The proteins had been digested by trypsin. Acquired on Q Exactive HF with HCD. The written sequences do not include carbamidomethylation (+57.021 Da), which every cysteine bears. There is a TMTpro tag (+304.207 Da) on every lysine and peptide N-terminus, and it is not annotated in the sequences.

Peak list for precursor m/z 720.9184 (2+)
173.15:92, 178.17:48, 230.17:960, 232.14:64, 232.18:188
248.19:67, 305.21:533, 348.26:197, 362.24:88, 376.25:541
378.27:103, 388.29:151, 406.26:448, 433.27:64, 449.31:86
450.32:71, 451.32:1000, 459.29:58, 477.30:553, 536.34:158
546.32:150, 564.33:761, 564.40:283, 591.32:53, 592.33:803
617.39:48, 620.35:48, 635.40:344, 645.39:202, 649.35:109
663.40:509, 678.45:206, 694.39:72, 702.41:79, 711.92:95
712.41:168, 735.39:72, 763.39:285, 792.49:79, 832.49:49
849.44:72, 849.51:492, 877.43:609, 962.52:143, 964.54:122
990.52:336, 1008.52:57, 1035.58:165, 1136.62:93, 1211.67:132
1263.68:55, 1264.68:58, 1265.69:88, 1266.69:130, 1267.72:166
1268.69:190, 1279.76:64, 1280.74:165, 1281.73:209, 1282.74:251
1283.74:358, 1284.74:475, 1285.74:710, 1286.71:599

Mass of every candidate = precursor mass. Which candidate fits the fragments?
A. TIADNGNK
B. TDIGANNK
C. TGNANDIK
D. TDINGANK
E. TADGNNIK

Which one? E, TADGNNIK. Ion types: b and y; matched: 4 for A, 4 for B, 6 for C, 4 for D and 14 for E.

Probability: 99%
Annotated peaks: 305.21 intact tag | 378.27 a1 | 406.26 b1 | 449.31 a2 | 451.32 y1 | 459.29 b2-H2O | 477.30 b2 | 564.33 a3 | 564.40 y2 | 592.33 b3 | 649.35 b4 | 678.45 y3 | 711.92 p-H2O++ | 712.41 p-NH3++ | 735.39 a5 | 763.39 b5 | 792.49 y4 | 832.49 y5-NH3 | 849.44 a6 | 849.51 y5 | 877.43 b6 | 962.52 a7 | 964.54 y6 | 990.52 b7 | 1035.58 y7